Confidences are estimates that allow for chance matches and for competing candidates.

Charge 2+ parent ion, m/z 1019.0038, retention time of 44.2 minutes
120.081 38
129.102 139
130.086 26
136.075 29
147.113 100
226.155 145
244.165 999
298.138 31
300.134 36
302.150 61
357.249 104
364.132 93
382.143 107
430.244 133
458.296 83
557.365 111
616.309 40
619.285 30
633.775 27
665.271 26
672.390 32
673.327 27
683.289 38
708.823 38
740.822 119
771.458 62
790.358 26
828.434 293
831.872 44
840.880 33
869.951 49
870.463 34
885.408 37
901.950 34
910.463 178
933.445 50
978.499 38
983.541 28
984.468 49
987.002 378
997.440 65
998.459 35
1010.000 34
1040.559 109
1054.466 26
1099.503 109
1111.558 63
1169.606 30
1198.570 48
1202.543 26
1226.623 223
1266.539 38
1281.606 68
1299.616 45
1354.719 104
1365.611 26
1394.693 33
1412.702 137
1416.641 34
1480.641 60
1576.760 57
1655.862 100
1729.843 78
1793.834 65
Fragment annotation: y1 = 147.113 | y2 = 244.165 | y3 = 357.249 | y4 = 458.296 | y5 = 557.365 | y6 = 672.390 | y7 = 771.458 | y9 = 983.541 | y10 = 1040.559 | y11 = 1169.606 | y12 = 1226.623 | y13 = 1354.719 | y16 = 1655.862 | y16^2 = 828.434 | y17^2 = 901.950 | b3 = 382.143 | b6 = 683.289 | b9 = 997.440 | b10 = 1054.466 | b12 = 1266.539 | b12^2 = 633.775 | b13 = 1365.611 | b14 = 1480.641 | b14^2 = 740.822 | b15^2 = 790.358 | b16^2 = 840.880 | b17 = 1793.834 | y1-18 = 129.102 | y1-17 = 130.086 | y2-18 = 226.155 | y17-64^2 = 869.951 | b3-18 = 364.132 | b6-64 = 619.285 | b6-18 = 665.271 | b9-64 = 933.445 | b12-64 = 1202.543 | b14-64 = 1416.641 | b16-18^2 = 831.872 | b17-64 = 1729.843 | parent-64^2 = 987.002 | parent-18^2 = 1010.000 | int. PGF = 302.150 | int. PGFK = 430.244 | int. PGFKGE = 616.309 | imm(F) = 120.081
Interpretation: FSM(ox)PGFKGEGPDVDVTLPK
Probability correct: 99%
Alternatives: none in contention
Elemental formula: C92H141N21O29S | Calculated mass: 2035.9925 Da | Organism: Homo sapiens | Neutral mass: 2035.993 Da | Stretches of unproven order: F1-S2, P4-F6, P11-D12

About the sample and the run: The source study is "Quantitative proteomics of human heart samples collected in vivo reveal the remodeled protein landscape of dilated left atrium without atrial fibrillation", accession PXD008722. Sample origin: Homo sapiens. Sample details: material: right atrium biopsy; clinical group: mitral valve regurgitation; fraction: 1. For digestion, trypsin was used. The mass spectrometer used was Q Exactive, with HCD as the fragmentation method.